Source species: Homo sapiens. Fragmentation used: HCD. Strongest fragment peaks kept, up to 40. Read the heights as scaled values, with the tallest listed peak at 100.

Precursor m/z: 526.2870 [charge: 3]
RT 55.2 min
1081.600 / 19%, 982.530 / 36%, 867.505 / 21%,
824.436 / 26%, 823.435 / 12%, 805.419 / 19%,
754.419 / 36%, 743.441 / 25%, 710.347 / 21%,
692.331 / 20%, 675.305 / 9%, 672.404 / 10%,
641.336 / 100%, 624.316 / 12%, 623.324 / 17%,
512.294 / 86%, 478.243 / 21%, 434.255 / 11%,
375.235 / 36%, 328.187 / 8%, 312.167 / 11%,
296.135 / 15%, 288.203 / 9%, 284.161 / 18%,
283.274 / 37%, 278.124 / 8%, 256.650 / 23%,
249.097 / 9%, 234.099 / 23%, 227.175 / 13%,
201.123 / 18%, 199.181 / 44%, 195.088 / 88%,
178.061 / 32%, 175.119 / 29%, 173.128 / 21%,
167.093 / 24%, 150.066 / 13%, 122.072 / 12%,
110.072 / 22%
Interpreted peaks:
y1	175.119
y2	288.203
y3	375.235
y4	512.294
y4 2+	256.650
y5	641.336
y6	754.419
y7	867.505
y7 2+	434.255
y8	982.530
y9	1081.600
b2	195.088
b3	296.135
b7	710.347
b8	823.435
y5-H2O	623.324
y5-H2O 2+	312.167
b3-H2O	278.124
b5-H2O	478.243
b7-H2O	692.331
b8-H2O	805.419
a2	167.093
int SI-CO	173.128
int LI-CO	199.181
int SI	201.123
int LI	227.175
int IVD	328.187
imm. H	110.072
Best hit: GHTSIVDLIEHSIR (firm)
Calculated mass: 1575.8369 Da
Share of listed intensity explained: 78%
Protein: Suppressor of cytokine signaling 6 (SOCS6, O14544)
Residues: 450-463
Organism: Homo sapiens